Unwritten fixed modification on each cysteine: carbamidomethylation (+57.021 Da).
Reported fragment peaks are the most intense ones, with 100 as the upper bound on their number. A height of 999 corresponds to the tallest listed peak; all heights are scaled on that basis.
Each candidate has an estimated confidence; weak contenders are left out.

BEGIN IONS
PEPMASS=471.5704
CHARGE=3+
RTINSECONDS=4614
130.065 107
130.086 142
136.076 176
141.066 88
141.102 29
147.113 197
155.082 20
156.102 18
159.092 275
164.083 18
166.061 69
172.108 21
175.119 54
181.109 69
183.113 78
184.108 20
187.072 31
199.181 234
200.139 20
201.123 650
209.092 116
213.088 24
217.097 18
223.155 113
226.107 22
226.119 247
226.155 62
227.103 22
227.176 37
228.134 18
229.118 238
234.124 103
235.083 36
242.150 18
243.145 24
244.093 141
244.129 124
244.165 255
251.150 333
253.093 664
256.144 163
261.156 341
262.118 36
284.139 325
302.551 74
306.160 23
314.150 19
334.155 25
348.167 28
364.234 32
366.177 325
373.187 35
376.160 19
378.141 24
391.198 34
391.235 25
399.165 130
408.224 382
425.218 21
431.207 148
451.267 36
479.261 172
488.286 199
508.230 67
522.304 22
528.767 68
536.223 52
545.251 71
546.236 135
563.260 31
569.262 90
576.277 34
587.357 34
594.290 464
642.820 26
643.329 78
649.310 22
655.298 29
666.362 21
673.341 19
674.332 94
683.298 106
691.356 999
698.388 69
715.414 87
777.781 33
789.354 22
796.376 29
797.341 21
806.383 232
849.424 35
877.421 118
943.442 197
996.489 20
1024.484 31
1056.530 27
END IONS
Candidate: GADILHDPWFNK
Assignment confidence: confident, 99%
Elemental formula: C66H93N17O18
Error: +0.7 ppm
Bonds covered: 9 of 11
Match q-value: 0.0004
Precursor neutral mass: 1411.689 Da
Peak identities: 691.356 y5; 408.224 y3; 261.156 y2; 366.177 internal LHD; 159.092 immonium W; 806.383 y6; 943.442 y7; 147.113 y1; 479.261 internal DILH; 431.207 internal PWF; 130.086 y1-NH3; 244.093 b3; 546.236 internal DPWF; 399.165 internal DPW; 244.129 y2-NH3; 674.332 y5-NH3; 545.251 internal PWFN; 528.767 y8(2+); 536.223 internal HDPW; 391.198 y3-NH3; 364.234 internal ILH; 1056.530 y8; 642.820 y10(2+); 243.145 y2-H2O; 789.354 y6-NH3

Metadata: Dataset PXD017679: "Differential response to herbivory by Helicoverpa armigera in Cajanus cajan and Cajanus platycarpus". Organism(s): Cajanus cajan. Cleavage enzyme: trypsin. Measurements were performed with Q Exactive HF as the instrument.